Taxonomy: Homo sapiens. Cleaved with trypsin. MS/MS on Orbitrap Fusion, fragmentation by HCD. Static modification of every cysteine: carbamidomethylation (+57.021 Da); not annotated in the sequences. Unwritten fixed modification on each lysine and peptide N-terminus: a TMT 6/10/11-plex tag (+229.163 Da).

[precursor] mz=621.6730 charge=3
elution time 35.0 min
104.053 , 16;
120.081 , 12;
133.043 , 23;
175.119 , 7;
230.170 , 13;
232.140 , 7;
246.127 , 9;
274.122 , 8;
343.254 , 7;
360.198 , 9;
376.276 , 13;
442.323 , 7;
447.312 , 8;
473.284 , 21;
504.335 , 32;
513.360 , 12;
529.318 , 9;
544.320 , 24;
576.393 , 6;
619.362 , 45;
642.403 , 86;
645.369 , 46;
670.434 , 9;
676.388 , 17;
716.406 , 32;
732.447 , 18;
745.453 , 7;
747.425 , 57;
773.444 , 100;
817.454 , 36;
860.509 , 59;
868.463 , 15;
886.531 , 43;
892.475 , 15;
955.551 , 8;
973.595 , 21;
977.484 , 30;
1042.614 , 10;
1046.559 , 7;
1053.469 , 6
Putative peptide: LVAEMLCTATAIQGR
Match confidence: 99%
Alternatives: n/a
Molecular formula: C76[13C]4H140N21[15N]O24S2 | Calculated monoisotopic mass: 1861.9957 Da | Intensity explained: 61% | Cleavages seen: 14 of 14 | Protein: Cilia- and flagella-associated protein 46 (CFAP46, Q8IYW2) | Protein positions: 980-994 | Taxon: Homo sapiens
Interpreted peaks:
mz,ion
104.053,imm M
133.043,imm C(cam)
175.119,y1+
230.170,cleaved tag
232.140,y2+
246.127,int LC-CO
274.122,int LC
343.254,b1+
360.198,y3+
442.323,b2+
473.284,y4+
513.360,b3+
544.320,y5+
642.403,b4+
645.369,y6+
716.406,y7+
745.453,a5+
773.444,b5+
817.454,y8+
886.531,b6+
977.484,y9+
1046.559,b7+